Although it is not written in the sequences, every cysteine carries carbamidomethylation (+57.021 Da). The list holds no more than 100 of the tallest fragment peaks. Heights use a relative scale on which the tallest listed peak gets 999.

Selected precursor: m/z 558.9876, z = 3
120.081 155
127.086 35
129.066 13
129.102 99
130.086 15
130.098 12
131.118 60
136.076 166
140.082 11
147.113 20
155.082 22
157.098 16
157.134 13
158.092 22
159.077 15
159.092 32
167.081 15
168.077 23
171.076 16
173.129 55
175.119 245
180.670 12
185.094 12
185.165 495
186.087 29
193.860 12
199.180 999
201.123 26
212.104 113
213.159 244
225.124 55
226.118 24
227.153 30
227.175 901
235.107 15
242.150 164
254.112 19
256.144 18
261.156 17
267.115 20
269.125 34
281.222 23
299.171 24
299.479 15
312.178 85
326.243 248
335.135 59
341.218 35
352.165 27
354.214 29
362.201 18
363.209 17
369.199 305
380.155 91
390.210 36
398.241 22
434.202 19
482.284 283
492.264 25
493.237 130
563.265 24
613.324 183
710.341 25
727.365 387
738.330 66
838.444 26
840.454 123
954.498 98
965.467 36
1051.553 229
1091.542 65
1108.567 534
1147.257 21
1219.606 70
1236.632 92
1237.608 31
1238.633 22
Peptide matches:
* ILVIQGPNLNMLGHR	confident, 99%
Mods: none; Molecular formula: C74H127N23O19S; Error: +0.6 ppm; Measured neutral mass: 1673.941 Da; Order not fixed by the main ion series: none
Peak identities: 199.180 -> a2, 227.175 -> b2, 1108.567 -> y10, 185.165 -> LV-CO internal, 727.365 -> y6, 369.199 -> y3, 482.284 -> y4, 326.243 -> b3, 175.119 -> y1, 213.159 -> LV internal, 1051.553 -> y9, 613.324 -> y5, 242.150 -> IQ internal, 840.454 -> y7, 212.104 -> PN internal, 954.498 -> y8, 1236.632 -> y11, 312.178 -> y2, 1219.606 -> y11-NH3, 1091.542 -> y10-NH3, 341.218 -> VIQ internal, 127.086 -> GP-CO internal, 269.125 -> GPN internal, 186.087 -> QG internal, 710.341 -> y6-NH3, 299.171 -> IQG internal, 398.241 -> VIQG internal, 158.092 -> y1-NH3, 155.082 -> GP internal

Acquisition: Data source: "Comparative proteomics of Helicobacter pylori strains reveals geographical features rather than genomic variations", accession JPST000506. Sample conditions: organism: Helicobacter pylori. The peptides come from proteins digested with trypsin.